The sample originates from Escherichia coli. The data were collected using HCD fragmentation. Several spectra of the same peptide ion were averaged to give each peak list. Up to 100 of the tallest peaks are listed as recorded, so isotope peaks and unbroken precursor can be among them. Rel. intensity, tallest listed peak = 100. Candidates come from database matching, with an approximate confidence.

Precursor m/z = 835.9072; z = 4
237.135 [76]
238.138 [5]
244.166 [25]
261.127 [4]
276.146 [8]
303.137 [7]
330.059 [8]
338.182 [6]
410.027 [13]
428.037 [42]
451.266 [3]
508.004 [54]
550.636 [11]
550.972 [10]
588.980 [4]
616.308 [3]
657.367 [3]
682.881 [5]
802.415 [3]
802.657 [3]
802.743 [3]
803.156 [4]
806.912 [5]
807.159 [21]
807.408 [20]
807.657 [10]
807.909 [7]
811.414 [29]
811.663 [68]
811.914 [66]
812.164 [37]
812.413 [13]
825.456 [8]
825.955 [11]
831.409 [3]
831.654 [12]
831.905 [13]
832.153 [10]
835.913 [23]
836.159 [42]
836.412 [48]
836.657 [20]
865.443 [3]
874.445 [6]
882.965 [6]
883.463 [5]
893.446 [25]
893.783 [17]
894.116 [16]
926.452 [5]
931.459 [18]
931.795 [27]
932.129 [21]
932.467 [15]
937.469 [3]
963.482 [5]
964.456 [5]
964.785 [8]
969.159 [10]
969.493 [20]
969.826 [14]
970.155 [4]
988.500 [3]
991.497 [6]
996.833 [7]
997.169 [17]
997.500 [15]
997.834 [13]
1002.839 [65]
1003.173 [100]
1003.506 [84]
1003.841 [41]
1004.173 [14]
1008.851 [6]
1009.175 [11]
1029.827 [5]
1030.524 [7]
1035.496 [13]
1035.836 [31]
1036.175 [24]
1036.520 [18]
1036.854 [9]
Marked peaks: 657.367 (y6+) | 682.881 (y12++) | 825.456 (y14++ +ER) | 550.636 (y14+++) | 882.965 (y15++ +D) | 588.980 (y15+++) | 1035.496 (y27+++) | 237.135 (b2+ +HV) | 338.182 (b3+ +T) | 451.266 (b4+ +L) | 874.445 (y15-NH3++) | 811.414 (precursor-H3PO4++++) | 831.409 (precursor-H2O++++) | 831.654 (precursor-NH3++++) | 835.913 (precursor++++) | 238.138 (b2+ iso1) | 550.972 (y14+++ iso1) | 811.663 (precursor-H3PO4++++ iso1) | 811.914 (precursor-H3PO4++++ iso2) | 812.164 (precursor-H3PO4++++ iso3) | 825.955 (y14++ iso1) | 831.905 (precursor-NH3++++ iso1) | 832.153 (precursor-NH3++++ iso2) | 836.159 (precursor++++ iso1) | 836.412 (precursor++++ iso2) | 836.657 (precursor++++ iso3) | 883.463 (y15++ iso1) | 1035.836 (y27+++ iso1) | 1036.175 (y27+++ iso2) | 1036.520 (y27+++ iso3)
Proposed sequence: HVTLNGS[Phospho]EESIITDDERPFVAHRPSAVQR (prob. 0.60); or HVTLNGSEES[Phospho]IITDDERPFVAHRPSAVQR (prob. 0.20)